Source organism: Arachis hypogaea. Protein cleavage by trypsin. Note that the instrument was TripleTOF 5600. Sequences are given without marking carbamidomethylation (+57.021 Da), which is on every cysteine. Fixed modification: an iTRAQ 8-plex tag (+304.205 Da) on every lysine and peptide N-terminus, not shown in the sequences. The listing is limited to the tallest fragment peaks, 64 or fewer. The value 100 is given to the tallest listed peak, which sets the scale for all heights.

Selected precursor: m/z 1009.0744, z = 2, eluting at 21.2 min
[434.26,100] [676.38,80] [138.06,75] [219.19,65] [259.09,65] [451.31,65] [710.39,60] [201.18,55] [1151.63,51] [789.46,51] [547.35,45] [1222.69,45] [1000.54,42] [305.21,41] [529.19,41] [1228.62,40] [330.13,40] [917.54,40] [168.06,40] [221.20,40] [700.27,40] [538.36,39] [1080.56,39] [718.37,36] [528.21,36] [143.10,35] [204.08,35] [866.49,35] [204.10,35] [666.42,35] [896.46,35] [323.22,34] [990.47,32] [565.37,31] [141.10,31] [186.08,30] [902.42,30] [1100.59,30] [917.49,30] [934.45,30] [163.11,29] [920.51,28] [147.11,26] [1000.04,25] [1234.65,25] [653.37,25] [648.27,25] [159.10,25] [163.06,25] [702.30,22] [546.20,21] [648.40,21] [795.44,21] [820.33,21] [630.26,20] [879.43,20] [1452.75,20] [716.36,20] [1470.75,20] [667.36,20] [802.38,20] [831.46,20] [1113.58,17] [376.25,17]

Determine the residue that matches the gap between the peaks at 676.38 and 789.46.
The gap is 113.08, which matches leucine or isoleucine (L/I), residue mass 113.08.

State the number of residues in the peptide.
12 residues.

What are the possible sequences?
- ELELQYAAETNK, 0.99

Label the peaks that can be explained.
m/z 434.26: b1
m/z 676.38: b3
m/z 1151.63: b7
m/z 789.46: b4
m/z 547.35: b2
m/z 1000.54: parent-17^2
m/z 917.54: b5
m/z 866.49: y5
m/z 666.42: y3
m/z 565.37: y2
m/z 1100.59: y7
m/z 920.51: y6-17
m/z 1000.04: parent-18^2
m/z 648.40: y3-18
m/z 795.44: y4
m/z 1452.75: b10
m/z 1470.75: y10

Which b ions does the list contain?
b1, b2, b3, b4, b5, b7 and b10.